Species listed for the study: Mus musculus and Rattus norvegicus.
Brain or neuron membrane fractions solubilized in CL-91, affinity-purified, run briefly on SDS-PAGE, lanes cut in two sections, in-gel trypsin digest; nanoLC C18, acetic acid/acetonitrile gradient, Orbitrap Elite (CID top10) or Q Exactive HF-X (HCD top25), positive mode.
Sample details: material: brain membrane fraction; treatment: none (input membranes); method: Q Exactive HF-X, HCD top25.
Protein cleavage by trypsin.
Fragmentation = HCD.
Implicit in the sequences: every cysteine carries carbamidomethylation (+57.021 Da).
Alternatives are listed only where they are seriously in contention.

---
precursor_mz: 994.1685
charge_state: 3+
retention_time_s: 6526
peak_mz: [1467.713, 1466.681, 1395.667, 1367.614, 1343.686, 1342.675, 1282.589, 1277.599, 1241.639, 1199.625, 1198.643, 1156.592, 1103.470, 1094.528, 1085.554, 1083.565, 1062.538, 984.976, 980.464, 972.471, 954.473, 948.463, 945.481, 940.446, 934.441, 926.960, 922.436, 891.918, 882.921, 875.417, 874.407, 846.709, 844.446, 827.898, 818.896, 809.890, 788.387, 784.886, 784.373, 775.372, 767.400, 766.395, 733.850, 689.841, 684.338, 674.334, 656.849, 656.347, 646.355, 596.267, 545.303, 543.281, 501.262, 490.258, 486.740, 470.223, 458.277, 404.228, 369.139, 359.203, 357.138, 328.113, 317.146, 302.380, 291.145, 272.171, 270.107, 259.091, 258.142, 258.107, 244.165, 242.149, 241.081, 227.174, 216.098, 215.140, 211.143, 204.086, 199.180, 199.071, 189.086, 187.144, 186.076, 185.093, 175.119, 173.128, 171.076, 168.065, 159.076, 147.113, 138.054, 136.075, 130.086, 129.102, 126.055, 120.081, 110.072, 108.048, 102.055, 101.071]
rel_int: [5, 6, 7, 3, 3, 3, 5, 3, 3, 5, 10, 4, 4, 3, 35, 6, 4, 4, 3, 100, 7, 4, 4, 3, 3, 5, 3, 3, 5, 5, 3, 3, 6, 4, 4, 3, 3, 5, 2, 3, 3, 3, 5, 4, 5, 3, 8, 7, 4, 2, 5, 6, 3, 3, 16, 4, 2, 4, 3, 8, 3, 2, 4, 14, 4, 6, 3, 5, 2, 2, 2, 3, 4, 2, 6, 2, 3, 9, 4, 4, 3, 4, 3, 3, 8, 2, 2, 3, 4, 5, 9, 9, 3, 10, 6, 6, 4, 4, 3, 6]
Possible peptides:
- ASESITDVHLNDLATSQILPSNESVSPR, 99%
Calculated mass: 2979.4785 Da
Mass error: +1.7 ppm
Bond coverage: 17 of 27
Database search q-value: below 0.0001
Neutral mass: 2979.484 Da
Order not shown by the fragments: A1-S2, E3-H9, L10-D12, N22-E23
Fragment matches:
ion	m/z
imm Q	101.071
imm E	102.055
imm H	110.072
b2	159.076
TS-H2O internal	171.076
y1	175.119
PS internal	185.093
IT-CO internal	187.144
TS internal	189.086
IL-CO internal	199.180
LP internal	211.143
IT internal	215.140
SQ internal	216.098
IL internal	227.174
QI internal	242.149
b3-H2O	270.107
y2	272.171
TSQ internal	317.146
b4-H2O	357.138
y3	359.203
y4	458.277
b5-H2O	470.223
y9^2	486.740
y10^2	543.281
y5	545.303
b14^2	733.850
b15-H2O^2	775.372
b15^2	784.373
y7	788.387
b16-H2O^2	818.896
b16^2	827.898
y8	875.417
b17-H2O^2	882.921
b17^2	891.918
b9	940.446
b18^2	948.463
y9-H2O	954.473
y9	972.471
y10	1085.554
y11	1198.643
b12	1282.589
b13	1395.667